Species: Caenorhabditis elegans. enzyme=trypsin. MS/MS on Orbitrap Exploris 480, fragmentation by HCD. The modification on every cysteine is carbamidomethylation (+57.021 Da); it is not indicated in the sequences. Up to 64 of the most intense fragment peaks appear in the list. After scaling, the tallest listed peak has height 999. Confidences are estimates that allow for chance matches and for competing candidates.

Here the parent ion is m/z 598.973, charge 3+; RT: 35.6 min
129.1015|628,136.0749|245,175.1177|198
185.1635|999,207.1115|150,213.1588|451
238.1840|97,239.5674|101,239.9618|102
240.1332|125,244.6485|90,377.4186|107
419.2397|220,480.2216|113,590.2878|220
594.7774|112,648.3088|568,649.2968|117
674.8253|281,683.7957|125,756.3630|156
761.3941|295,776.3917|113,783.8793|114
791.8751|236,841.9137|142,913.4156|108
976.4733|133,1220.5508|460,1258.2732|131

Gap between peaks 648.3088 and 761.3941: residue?
For a gap of 113.0853, the match is leucine or isoleucine (L/I), with residue mass 113.0841.

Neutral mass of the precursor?
Subtract 1.00728 from the m/z and multiply the result by 3: 1793.897 Da.

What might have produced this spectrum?
IVAYKDESQINDIMR
Confidence: 0.99

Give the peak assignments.
175.1177 -> y1, 419.2397 -> y3, 648.3088 -> y5, 761.3941 -> y6, 976.4733 -> y8, 1220.5508 -> y10, 674.8253 -> y11 2+, 756.3630 -> y12 2+, 791.8751 -> y13 2+, 213.1588 -> b2, 185.1635 -> a2, 136.0749 -> Y immonium